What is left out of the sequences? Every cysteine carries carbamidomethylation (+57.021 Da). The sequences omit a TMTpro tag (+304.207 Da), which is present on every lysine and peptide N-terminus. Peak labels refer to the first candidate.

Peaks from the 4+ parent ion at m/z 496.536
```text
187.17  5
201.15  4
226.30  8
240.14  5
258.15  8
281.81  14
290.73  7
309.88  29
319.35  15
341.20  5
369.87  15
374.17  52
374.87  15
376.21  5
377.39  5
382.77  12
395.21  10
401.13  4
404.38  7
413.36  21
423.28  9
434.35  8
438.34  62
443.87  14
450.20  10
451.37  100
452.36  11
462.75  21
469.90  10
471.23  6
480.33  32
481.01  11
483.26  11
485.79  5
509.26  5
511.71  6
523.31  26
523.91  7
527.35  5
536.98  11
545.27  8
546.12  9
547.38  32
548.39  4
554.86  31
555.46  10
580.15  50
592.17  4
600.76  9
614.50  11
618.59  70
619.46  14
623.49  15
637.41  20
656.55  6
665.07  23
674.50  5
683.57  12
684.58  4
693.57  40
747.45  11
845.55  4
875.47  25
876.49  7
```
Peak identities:
y1 451.37
y1++ 226.30
y2++ 290.73
y3 637.41
y3++ 319.35
y4++ 369.87
y5++ 413.36
y6++ 469.90
y8++ 554.86
y10++ 683.57
b2 547.38
b4 747.45
b5 875.47
b5++ 438.34
b7++ 523.31
b8++ 580.15
b9++ 623.49
b6-H2O++ 485.79
b9-H2O++ 614.50
b10-H2O++ 665.07
b11-H2O++ 693.57
b1 or y1-NH3 434.35
y9++ or b3 618.59
y1 isotope 452.36
b2 isotope 548.39
b5 isotope 876.49
Leading candidate: ELAEQLGLSTGEK, 99%
PTMs: only the fixed ones
Elemental formula: C74[13C]14H149N17[15N]4O29
Calculated monoisotopic mass: 1982.1181 Da
Matched intensity: 61%
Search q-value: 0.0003
Protein: Eukaryotic translation initiation factor 3 subunit G (EIF3G, O75821)
Organism: Homo sapiens
Precursor neutral mass: 1982.115 Da

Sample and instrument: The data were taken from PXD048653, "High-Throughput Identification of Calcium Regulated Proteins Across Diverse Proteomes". Organism(s): Homo sapiens. Proteome integral solubility alteration (PISA) thermal stability assays were used to find proteins whose thermostability changes with calcium, across human cell lysate, yeast lysate and mouse mitochondria. In these runs, HEK293T lysates treated with EGTA, calcium, magnesium or calcium plus magnesium were heated over a 42-62 °C gradient, and the soluble fractions were TMTpro-multiplexed and fractionated. Conditions of this sample: strain: HEK293T; material: cell lysate, soluble fraction after heating; treatment: thermal gradient 42-62 °C (PISA); fraction: 3. Proteins were cut into peptides with trypsin. Tandem mass spectra were obtained on Orbitrap Eclipse by means of CID fragmentation. Fragments were measured at unit resolution, so match them within 0.5 m/z.